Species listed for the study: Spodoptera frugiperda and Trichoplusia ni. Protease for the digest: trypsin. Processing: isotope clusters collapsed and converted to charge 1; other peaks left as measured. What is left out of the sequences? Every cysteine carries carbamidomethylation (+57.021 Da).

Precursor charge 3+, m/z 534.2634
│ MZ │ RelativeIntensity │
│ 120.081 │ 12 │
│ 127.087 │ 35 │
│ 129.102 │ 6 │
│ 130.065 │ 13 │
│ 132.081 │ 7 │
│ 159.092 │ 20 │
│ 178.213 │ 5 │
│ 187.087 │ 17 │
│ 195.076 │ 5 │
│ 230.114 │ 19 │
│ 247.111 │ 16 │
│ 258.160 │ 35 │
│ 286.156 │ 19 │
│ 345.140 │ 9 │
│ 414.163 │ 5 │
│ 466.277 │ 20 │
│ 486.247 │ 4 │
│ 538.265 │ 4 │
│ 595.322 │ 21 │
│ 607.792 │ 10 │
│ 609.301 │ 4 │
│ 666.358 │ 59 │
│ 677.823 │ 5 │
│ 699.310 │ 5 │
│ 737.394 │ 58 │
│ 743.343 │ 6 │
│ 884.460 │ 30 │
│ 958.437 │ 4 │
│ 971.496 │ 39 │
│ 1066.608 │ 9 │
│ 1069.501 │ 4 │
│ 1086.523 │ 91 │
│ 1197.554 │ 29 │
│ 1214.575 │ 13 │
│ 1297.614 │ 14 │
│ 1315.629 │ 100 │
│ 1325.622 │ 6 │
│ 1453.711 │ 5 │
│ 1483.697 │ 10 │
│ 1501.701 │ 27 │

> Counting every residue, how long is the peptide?
It contains 13 residues.

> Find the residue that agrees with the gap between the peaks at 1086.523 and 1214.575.
The gap equals 128.052 and corresponds to glutamine (Q), which has a residue mass of 128.059.

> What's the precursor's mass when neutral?
The m/z less the proton mass (1.00728), all multiplied by 3, is 1599.768 Da.

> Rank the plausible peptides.
VWTQDSFAAEYRK (confident, 99%)

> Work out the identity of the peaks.
120.081,F immonium
129.102,y1-H2O
159.092,W immonium
230.114,internal-TQ
258.160,a2
286.156,b2
345.140,internal-TQD
466.277,y3
486.247,y8++
595.322,y4
607.792,y10++
666.358,y5
699.310,b6-H2O
737.394,y6
884.460,y7
971.496,y8
1069.501,y9-NH3
1086.523,y9
1197.554,y10-NH3
1214.575,y10
1297.614,y11-H2O
1315.629,y11
1483.697,y12-H2O
1501.701,y12

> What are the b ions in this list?
b2.

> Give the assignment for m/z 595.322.
m/z: 595.322 | Ion: y4 | Description: the last 4 residues (EYRK), charge 1+

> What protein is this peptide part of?
Rab proteins geranylgeranyltransferase component A (LOC113508531, A0A7E5X2K3, Trichoplusia ni), residues 108 to 120.